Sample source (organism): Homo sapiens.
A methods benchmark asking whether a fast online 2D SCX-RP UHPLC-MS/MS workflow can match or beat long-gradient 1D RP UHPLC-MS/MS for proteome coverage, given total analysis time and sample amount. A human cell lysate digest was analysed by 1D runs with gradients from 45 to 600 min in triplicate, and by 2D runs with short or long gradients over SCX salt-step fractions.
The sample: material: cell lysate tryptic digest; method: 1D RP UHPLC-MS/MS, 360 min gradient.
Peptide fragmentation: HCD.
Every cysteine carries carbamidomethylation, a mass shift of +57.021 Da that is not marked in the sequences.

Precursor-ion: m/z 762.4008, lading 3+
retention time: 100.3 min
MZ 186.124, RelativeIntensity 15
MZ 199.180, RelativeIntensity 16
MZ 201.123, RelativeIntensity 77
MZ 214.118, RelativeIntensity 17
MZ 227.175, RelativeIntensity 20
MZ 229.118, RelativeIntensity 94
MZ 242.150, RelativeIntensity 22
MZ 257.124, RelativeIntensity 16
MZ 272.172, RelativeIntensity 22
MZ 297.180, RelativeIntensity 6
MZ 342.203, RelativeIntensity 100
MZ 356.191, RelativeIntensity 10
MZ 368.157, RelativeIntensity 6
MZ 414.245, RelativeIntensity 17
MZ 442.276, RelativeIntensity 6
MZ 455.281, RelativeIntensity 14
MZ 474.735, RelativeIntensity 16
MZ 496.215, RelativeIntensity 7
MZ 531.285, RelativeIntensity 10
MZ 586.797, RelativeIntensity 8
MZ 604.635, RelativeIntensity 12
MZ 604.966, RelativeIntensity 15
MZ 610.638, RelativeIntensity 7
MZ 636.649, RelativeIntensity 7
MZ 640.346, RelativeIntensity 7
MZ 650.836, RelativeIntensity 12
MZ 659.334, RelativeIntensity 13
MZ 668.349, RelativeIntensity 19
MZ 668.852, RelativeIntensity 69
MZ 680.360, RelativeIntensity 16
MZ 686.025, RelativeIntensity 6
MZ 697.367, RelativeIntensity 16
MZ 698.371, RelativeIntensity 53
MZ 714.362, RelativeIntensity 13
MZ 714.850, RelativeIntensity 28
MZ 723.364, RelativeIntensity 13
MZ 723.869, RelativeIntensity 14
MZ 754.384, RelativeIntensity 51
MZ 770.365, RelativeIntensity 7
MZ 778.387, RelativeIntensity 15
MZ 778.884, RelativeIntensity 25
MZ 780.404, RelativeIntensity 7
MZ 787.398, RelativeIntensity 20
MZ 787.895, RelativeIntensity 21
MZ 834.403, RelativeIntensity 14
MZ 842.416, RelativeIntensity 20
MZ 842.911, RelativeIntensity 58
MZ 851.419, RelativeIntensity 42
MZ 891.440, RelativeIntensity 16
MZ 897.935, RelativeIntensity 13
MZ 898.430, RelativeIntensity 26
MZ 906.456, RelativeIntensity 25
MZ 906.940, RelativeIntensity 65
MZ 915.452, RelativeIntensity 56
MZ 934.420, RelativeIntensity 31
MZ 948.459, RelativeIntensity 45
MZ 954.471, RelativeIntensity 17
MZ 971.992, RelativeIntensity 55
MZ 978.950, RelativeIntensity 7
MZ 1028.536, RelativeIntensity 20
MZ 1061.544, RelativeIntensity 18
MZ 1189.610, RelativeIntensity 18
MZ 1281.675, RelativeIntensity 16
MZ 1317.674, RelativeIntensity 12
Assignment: KDILLQQQQQLGHGGPEAAPR picked at isotope +1
Confidence: moderate, 65%
Could also be: KDILLQ(deam)QQQQLGHGGPEAAPR - very low, 15%; KDILLQQ(deam)QQQLGHGGPEAAPR - very low, 10%
Protein match: Interferon regulatory factor 2-binding protein 2 (IRF2BP2, Q7Z5L9)
Location: 89-109
Neutral mass: 2284.181 Da (M+1 peak)
Interpreted peaks, taking the likeliest candidate:
272.172	y2
342.203	internal DIL
414.245	y4
474.735	y10 2+
531.285	y11 2+
586.797	y12-NH3 2+
640.346	y6
650.836	y13-NH3 2+
659.334	y13 2+
697.367	y7
698.371	y7 M+1
714.362	y14-H2O 2+
714.850	y14-NH3 2+
723.364	y14 2+
723.869	y14 2+ M+1
754.384	y8
778.387	y15-H2O 2+
778.884	y15-NH3 2+
787.398	y15 2+
787.895	y15 2+ M+1
842.416	y16-H2O 2+
842.911	y16-NH3 2+
851.419	y16 2+
891.440	y9
948.459	y10
1061.544	y11
1189.610	y12
1317.674	y13